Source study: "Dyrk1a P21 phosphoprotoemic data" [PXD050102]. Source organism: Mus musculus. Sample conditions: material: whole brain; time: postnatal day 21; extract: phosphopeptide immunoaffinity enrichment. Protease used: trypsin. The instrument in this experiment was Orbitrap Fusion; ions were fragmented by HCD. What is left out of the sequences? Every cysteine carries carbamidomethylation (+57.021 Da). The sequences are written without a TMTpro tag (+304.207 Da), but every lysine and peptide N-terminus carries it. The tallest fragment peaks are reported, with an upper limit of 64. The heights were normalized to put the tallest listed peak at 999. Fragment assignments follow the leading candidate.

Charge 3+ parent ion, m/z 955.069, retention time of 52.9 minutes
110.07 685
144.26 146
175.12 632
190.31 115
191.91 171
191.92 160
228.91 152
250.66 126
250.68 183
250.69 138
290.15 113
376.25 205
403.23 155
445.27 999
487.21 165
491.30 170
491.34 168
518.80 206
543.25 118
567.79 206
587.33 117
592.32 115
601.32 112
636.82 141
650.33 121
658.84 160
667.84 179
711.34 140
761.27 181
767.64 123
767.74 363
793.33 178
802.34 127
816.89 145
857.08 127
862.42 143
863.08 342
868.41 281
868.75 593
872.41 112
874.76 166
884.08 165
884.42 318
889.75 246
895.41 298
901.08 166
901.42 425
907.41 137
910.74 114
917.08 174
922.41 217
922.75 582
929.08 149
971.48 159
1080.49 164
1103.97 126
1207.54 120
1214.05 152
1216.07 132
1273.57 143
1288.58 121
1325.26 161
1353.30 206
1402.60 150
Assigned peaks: 175.12 y(1)+ +R | 290.15 y(2)+ +D | 403.23 y(3)+ +L | 376.25 b(1)+ +A | 543.25 b(2)+ +S[Phospho] | 711.34 b(4)+ +PA | 1103.97 b(19)++ | 1207.54 y(11)-H3PO4+ | 802.34 y(15)-H3PO4++ | 445.27 b(2)-H3PO4+ | 601.32 b(10)-H3PO4++ | 658.84 b(11)-H3PO4++ | 816.89 b(15)-H3PO4++ | 922.41 prec-H3PO4+++ | 110.07 imm(H) | 922.75 prec-H3PO4+++ 13C
Sequences that fit:
1. AS[Phospho]PALGSGHHDGSGDSLEM[Oxidation]SS[Phospho]LDR | weak
2. AS[Phospho]PALGSGHHDGSGDS[Phospho]LEM[Oxidation]SSLDR | very weak
3. AS[Phospho]PALGSGHHDGSGDSLEM[Oxidation]S[Phospho]SLDR | very weak
These differ only in where the modification sits.
Precursor neutral mass: 2862.185 Da